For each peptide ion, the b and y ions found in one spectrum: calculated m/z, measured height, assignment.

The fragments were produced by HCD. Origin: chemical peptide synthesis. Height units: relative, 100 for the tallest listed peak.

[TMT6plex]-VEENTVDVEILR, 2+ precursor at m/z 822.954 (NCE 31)
175.119[44] [y1]
329.239[33] [b1]
401.287[22] [y3]
458.281[22] [b2]
587.324[11] [b3]
629.398[100] [y5]
802.414[11] [b5]
1016.510[56] [b7]
1244.621[11] [b9]
1316.669[11] [y11]

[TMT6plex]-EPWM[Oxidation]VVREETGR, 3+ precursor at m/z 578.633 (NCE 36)
175.119[62] [y1]
333.188[50] [y3]
359.213[100] [b1]
456.266[25] [b2]
462.231[25] [y4]
473.259[12] [y8^2+]
591.273[38] [y5]
642.345[50] [b3]
688.343[25] [y11^2+]
789.380[38] [b4]

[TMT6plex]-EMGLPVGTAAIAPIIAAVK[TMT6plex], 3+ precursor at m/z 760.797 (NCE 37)
376.276[56] [y1]
470.823[4] [y7^2+]
475.344[39] [y2]
490.253[3] [b2]
546.381[45] [y3]
547.275[9] [b3]
617.418[50] [y4]
660.359[100] [b4]
730.502[33] [y5]
757.412[4] [b5]
843.586[7] [y6]
856.480[23] [b6]
913.501[14] [b7]
940.639[83] [y7]
1011.676[23] [y8]
1014.549[9] [b8]
1085.586[10] [b9]
1124.760[6] [y9]
1156.623[31] [b10]
1195.798[3] [y10]
1269.707[11] [b11]
1340.745[15] [b12]

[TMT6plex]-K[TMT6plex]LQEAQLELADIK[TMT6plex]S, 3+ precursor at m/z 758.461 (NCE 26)
294.218[2] [b1^2+]
414.789[7] [b3^2+]
438.274[3] [y6^2+]
463.308[21] [y2]
479.310[15] [b4^2+]
514.829[17] [b5^2+]
559.337[2] [y8^2+]
576.392[29] [y3]
578.858[52] [b6^2+]
587.428[3] [b1]
635.400[57] [b7^2+]
658.885[7] [y10^2+]
691.419[40] [y4]
699.922[100] [b8^2+]
756.464[77] [b9^2+]
762.456[49] [y5]
791.982[38] [b10^2+]
849.496[38] [b11^2+]
875.540[29] [y6]
906.038[11] [b12^2+]
1004.583[21] [y7]
1028.651[5] [b5]
1117.667[10] [y8]

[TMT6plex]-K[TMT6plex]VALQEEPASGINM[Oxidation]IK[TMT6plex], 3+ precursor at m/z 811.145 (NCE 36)
294.218[3] [b1^2+]
343.752[5] [b2^2+]
375.723[2] [y4^2+]
376.276[40] [y1]
379.270[21] [b3^2+]
435.812[19] [b4^2+]
489.360[23] [y2]
499.842[38] [b5^2+]
564.363[67] [b6^2+]
587.428[11] [b1]
588.336[9] [y9^2+]
628.884[100] [b7^2+]
636.395[8] [y3]
677.411[23] [b8^2+]
712.929[18] [b9^2+]
750.438[18] [y4]
756.445[9] [b10^2+]
757.534[12] [b3]
784.956[15] [b11^2+]
841.498[6] [b12^2+]
863.522[3] [y5]
870.618[14] [b4]
898.520[5] [b13^2+]
920.544[7] [y6]
998.676[13] [b5]
1007.576[8] [y7]
1078.613[4] [y8]
1127.719[16] [b6]
1175.666[17] [y9]
1256.761[34] [b7]
1304.708[2] [y10]
1353.814[1] [b8]
1424.851[3] [b9]
1433.751[1] [y11]
1511.883[1] [b10]
1568.905[2] [b11]
1681.989[1] [b12]

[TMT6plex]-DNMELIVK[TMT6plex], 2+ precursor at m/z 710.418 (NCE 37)
345.197[46] [b1]
376.276[73] [y1]
459.240[34] [b2]
475.344[60] [y2]
588.428[36] [y3]
590.281[28] [b3]
701.512[26] [y4]
719.323[100] [b4]
830.555[15] [y5]
832.407[93] [b5]
945.491[59] [b6]
961.595[8] [y6]
1044.560[24] [b7]
1075.638[12] [y7]

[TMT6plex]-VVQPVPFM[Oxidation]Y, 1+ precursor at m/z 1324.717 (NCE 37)
329.117[12] [y2]
329.239[76] [b1]
428.307[68] [b2]
476.185[3] [y3]
556.366[100] [b3]
573.238[7] [y4]
653.418[11] [b4]
752.487[12] [b5]

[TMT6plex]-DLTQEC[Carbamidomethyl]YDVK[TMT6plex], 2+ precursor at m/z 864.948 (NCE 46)
345.197[100] [b1]
376.276[22] [y1]
458.281[24] [b2]
475.344[22] [y2]
559.329[17] [b3]
590.371[3] [y3]
687.387[10] [b4]
753.434[2] [y4]
816.430[6] [b5]
913.465[1] [y5]
976.461[2] [b6]
1254.551[1] [b8]

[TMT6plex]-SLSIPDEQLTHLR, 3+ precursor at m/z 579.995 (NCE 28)
175.119[8] [y1]
213.135[4] [y3^2+]
263.658[4] [y4^2+]
288.203[8] [y2]
384.230[8] [y6^2+]
425.262[12] [y3]
448.751[12] [y7^2+]
517.318[48] [b3]
526.310[36] [y4]
554.791[84] [y9^2+]
630.402[100] [b4]
639.394[28] [y5]
725.891[4] [b11^2+]
767.452[16] [y6]
842.482[16] [b6]
896.495[8] [y7]
971.525[8] [b7]
1011.522[8] [y8]
1099.583[4] [b8]
1108.575[16] [y9]

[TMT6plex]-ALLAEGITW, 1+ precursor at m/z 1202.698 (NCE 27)
301.207[11] [b1]
306.145[3] [y2]
414.291[22] [b2]
527.375[41] [b3]
598.413[41] [b4]
605.293[1] [y5]
727.455[57] [b5]
784.477[49] [b6]
789.414[2] [y7]
897.561[100] [b7]
902.498[3] [y8]
998.608[55] [b8]

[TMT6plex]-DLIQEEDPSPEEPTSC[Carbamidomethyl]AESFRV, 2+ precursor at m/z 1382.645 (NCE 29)
274.187[1] [y2]
345.197[10] [b1]
421.256[2] [y3]
458.281[7] [b2]
508.288[6] [y4]
571.365[16] [b3]
637.330[2] [y5]
699.424[9] [b4]
708.367[2] [y6]
828.466[11] [b5]
868.398[2] [y7]
955.430[2] [y8]
957.509[11] [b6]
1072.536[100] [b7]
1153.531[16] [y10]
1256.621[8] [b9]
1282.573[6] [y11]
1324.105[5] [b21^2+]
1482.716[5] [b11]
1508.669[8] [y13]
1595.701[1] [y14]
1611.759[8] [b12]
1692.753[37] [y15]
1807.780[3] [y16]
1809.859[1] [b14]
1936.823[1] [y17]

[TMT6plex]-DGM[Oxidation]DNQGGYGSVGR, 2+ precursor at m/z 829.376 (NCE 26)
345.197[75] [b1]
664.281[75] [b4]
994.470[100] [y10]
1313.554[50] [y13]

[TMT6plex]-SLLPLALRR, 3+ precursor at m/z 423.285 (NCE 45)
175.119[73] [y1]
222.656[1] [y3^2+]
258.174[1] [y4^2+]
314.716[1] [y5^2+]
317.202[100] [b1]
331.220[2] [y2]
363.243[11] [y6^2+]
419.785[1] [y7^2+]
430.286[91] [b2]
444.304[2] [y3]
543.370[41] [b3]
628.425[3] [y5]
725.478[5] [y6]
753.507[1] [b5]